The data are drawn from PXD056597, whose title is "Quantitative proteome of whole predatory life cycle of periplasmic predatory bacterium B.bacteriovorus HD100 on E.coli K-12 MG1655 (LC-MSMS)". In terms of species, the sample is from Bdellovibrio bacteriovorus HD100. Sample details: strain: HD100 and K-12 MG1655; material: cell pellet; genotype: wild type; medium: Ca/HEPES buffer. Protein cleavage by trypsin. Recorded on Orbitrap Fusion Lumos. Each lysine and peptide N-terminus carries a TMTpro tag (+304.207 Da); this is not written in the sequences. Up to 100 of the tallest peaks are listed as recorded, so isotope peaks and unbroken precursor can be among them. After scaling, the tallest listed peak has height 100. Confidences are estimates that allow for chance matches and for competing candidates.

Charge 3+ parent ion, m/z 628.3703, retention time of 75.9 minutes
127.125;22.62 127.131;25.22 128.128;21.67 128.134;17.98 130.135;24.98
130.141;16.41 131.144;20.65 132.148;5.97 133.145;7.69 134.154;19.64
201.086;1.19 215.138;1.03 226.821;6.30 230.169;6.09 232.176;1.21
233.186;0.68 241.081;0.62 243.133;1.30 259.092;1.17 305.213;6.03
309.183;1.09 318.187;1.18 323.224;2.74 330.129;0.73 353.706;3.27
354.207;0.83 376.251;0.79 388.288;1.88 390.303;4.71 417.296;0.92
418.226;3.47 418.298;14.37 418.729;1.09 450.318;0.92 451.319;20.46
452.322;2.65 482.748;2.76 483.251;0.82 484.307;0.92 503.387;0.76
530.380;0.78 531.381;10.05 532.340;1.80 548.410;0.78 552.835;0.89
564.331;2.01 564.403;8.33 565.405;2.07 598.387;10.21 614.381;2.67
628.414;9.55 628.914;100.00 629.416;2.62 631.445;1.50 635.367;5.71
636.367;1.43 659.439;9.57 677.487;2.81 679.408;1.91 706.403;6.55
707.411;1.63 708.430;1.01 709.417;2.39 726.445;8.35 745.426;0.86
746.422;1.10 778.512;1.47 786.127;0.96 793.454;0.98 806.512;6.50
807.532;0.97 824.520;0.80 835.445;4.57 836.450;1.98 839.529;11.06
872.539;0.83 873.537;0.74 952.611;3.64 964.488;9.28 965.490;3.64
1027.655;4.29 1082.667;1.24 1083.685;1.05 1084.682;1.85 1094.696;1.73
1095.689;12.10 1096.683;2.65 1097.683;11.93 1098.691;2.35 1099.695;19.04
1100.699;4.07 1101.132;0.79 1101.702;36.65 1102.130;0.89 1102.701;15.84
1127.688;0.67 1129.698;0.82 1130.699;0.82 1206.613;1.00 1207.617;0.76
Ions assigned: 451.319 y1+, 564.403 y2+, 677.487 y3+, 376.251 b1+, 564.331 b3+, 635.367 b4+, 706.403 b5+, 835.445 b6+, 964.488 b7+, 1206.613 b9+, 745.426 y11-H2O++, 330.129 int AEE, 305.213 tag ion, 127.125 reporter, 127.131 reporter, 128.128 reporter, 128.134 reporter, 130.135 reporter, 130.141 reporter, 131.144 reporter, 132.148 reporter, 133.145 reporter, 134.154 reporter, 452.322 y1+ isotope, 565.405 y2+ isotope, 636.367 b4+ isotope, 707.411 b5+ isotope, 836.450 b6+ isotope, 965.490 b7+ isotope, 1207.617 b9+ isotope
Top hit: ATSAAEEIEILK (almost certain, 99%)
PTMs: only the fixed ones
Share of listed intensity explained: 42%
Bond coverage: 9 of 11
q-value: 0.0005
Protein's organism: Bdellovibrio bacteriovorus
Measured neutral mass: 1882.089 Da
Residues whose order the peaks leave open: T2-S3, I8-E9